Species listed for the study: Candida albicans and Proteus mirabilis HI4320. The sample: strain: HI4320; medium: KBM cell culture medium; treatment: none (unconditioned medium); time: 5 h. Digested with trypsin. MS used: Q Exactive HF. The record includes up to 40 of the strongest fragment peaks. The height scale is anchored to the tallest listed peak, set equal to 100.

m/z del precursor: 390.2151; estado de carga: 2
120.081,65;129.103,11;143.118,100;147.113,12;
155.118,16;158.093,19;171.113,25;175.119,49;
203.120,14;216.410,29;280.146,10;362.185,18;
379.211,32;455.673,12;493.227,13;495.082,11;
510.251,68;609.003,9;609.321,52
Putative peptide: GLVMGFR, probability 0.99
Modified residues: none
Elemental formula: C35H58N10O8S
Theoretical neutral mass: 778.4160 Da
Precursor error: -0.4 ppm
Organism: Proteus mirabilis
Observed mass: 778.416 Da
Stretches of unproven order: G1-L2, G5-F6
Fragment annotation: y1 +R = 175.119 | y3 +GF = 379.211 | y4 +M = 510.251 | y5 +V = 609.321 | b2 +GL = 171.113 | y1-17 = 158.093 | y3-17 = 362.185 | y4-17 = 493.227 | a2 = 143.118 | imm F = 120.081